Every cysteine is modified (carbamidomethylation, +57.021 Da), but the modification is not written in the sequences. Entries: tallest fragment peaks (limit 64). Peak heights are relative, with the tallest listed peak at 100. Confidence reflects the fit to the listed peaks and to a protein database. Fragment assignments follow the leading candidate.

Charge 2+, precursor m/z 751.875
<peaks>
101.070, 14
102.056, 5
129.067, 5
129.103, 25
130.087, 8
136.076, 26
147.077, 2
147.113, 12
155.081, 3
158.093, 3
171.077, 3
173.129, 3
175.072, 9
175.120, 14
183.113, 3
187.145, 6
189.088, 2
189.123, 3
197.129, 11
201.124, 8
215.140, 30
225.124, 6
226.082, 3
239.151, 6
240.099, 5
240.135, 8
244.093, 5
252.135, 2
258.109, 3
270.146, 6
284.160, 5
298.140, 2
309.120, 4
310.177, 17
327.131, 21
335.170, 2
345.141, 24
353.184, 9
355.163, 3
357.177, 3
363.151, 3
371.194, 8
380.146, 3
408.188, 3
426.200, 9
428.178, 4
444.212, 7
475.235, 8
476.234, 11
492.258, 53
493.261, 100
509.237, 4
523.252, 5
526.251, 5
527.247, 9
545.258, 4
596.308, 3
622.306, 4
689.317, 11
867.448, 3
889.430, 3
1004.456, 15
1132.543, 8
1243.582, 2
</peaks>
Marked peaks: 147.113 = y1 +K; 310.177 = y2 +Y; 526.251 = y4 +SE; 689.317 = y5 +Y; 889.430 = y7 +SI; 1004.456 = y8 +D; 1132.543 = y9 +K; 371.194 = b3 +EIQ; 129.103 = y1-H2O; 130.087 = y1-NH3; 1243.582 = y10-NH3; 622.306 = y10-NH3++; 225.124 = b2-H2O; 353.184 = b3-H2O; 596.308 = b5-H2O; 102.056 = a1; 215.140 = a2; 380.146 = internal YSE; 101.070 = immonium Q; 136.076 = immonium Y
Leading candidate: EIQKDSIYSEYK - 0.99
PTMs: none
Chemical formula: C67H103N15O24
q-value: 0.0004
Order not fixed by the main ion series: E1-Q3, S6-I7, S9-E10

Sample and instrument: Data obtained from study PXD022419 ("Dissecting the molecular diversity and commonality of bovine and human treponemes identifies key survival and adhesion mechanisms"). Recorded for this sample: organism: Treponema sp. T19; material: cell pellet. Peptides were produced with trypsin as the protease. Instrument = Q Exactive.